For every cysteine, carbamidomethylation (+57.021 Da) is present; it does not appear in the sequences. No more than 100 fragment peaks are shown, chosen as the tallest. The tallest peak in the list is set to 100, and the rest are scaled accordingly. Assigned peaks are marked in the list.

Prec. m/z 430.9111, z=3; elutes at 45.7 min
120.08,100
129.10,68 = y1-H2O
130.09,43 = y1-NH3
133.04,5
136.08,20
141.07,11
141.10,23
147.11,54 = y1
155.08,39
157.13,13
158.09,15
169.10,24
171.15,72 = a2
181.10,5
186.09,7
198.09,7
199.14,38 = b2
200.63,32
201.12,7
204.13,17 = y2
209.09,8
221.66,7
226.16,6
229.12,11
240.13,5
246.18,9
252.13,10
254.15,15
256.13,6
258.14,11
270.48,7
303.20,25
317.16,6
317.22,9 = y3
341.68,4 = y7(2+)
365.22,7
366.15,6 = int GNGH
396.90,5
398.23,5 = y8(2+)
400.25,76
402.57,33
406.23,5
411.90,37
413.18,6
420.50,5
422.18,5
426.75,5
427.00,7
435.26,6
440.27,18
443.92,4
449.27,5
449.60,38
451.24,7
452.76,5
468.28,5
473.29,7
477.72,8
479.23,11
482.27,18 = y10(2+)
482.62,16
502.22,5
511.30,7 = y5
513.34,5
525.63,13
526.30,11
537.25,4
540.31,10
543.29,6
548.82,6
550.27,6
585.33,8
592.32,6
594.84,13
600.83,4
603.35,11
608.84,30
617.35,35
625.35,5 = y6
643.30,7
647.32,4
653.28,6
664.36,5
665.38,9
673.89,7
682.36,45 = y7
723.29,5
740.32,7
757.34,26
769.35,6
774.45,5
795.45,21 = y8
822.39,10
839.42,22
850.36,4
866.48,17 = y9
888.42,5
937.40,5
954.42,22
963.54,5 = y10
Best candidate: VVEPALGNGHIGK
Assignment confidence: 0.99
Close rivals: none
PTMs: none; Elemental formula: C57H95N17O17; Protein: Cyclin-T-like (LOC113504303, A0A7E5WQB7); Residues: 792-804; Species: Trichoplusia ni; Observed mass: 1289.711 Da; Order taken from the database: G9-H10

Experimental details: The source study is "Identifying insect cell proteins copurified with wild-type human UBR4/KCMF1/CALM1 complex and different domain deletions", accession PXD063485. The sample is from Trichoplusia ni. Sample conditions: strain: High Five cells; material: purified recombinant human UBR4/KCMF1/CALM1 complex with copurified insect proteins; extract: HisTrap affinity and size-exclusion purification. The peptides result from digestion with trypsin. MS/MS on Orbitrap Exploris 480, fragmentation by HCD.